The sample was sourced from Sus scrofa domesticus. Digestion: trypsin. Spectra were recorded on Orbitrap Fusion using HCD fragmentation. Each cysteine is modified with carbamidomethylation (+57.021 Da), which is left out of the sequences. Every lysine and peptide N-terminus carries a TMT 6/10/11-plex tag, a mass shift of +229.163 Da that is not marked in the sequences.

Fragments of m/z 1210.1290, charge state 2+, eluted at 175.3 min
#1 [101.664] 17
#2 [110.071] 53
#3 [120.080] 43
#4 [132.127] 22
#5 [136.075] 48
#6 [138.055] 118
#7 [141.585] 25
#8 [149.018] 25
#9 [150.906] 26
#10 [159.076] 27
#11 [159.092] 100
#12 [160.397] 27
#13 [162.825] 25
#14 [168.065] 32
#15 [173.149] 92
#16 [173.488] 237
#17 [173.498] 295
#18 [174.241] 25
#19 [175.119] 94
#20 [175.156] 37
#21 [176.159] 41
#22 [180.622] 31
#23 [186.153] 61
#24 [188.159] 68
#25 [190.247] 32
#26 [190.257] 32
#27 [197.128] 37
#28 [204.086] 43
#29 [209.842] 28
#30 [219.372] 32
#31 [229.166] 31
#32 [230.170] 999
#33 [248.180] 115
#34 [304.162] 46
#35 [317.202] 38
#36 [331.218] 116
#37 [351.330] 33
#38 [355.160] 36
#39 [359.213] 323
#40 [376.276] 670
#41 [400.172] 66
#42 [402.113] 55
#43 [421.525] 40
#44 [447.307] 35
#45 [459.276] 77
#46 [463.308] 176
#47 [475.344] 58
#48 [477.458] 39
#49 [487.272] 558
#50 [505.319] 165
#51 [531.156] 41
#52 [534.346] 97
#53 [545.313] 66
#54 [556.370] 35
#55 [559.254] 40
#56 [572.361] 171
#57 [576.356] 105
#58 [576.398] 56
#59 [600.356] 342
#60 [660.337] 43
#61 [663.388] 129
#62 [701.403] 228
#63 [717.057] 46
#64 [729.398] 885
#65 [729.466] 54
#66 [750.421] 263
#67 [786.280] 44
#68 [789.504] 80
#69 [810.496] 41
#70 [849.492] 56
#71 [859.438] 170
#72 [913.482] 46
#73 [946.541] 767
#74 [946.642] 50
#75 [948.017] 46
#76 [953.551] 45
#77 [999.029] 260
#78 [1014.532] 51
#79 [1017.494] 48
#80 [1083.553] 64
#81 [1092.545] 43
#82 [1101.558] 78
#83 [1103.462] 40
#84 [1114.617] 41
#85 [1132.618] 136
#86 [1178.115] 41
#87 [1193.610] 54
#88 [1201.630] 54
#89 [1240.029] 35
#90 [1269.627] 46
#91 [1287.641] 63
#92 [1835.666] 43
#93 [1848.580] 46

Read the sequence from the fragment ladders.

The precursor's neutral mass is 2418.243 Da, given m/z 1210.1290 and charge 2+.

y ions read from the C-terminal end; the starting point is water plus a proton (19.018):
y1 376.276: +357.258 = K(+229.16)
y2 505.319: +129.043 = E
y3 576.356: +71.037 = A
y4 663.388: +87.032 = S
y5 750.421: +87.033 = S
y6 849.492: +99.071 = V
y7 946.541: +97.049 = P
y8 1132.618: +186.077 = W
Spacing between the final y ion and MH+: 1286.63 = a gap, left open

Reading from the N-terminal end, the b series starts at a proton (1.007):
b1 359.213: +358.206 = E with the terminal +229.16
b2 487.272: +128.059 = Q
b3 600.356: +113.084 = L/I
b4 729.398: +129.042 = E
b6 913.482: +184.084 = tentatively P + S, order unknown
b7 1014.532: +101.050 = T
b8 1101.558: +87.026 = S
b9 1287.641: +186.083 = W

These steps get as far as EQLE<184.084>TSWWPVSSAEK, leaving the gaps open. L is written for L/I.

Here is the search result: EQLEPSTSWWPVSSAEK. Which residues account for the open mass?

- PS: calculated 184.085, observed 184.084
Total: 2418.247 Da calculated, 2418.243 Da from the precursor.

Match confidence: 0.99
Fragment annotation:
ion	m/z
y1	376.28
y2	505.32
y3	576.36
y4	663.39
y5	750.42
y6	849.49
y7	946.54
y8	1132.62
b1	359.21
b2	487.27
b3	600.36
b4	729.40
b6	913.48
b7	1014.53
b8	1101.56
b9	1287.64
y8-H2O	1114.62
b8-H2O	1083.55
b9-H2O	1269.63
a1	331.22
a2	459.28
a3	572.36
a4	701.40
internal SA	159.08
internal PV	197.13
internal PSTSW	559.25
Imm-W	159.09
intact tag	230.17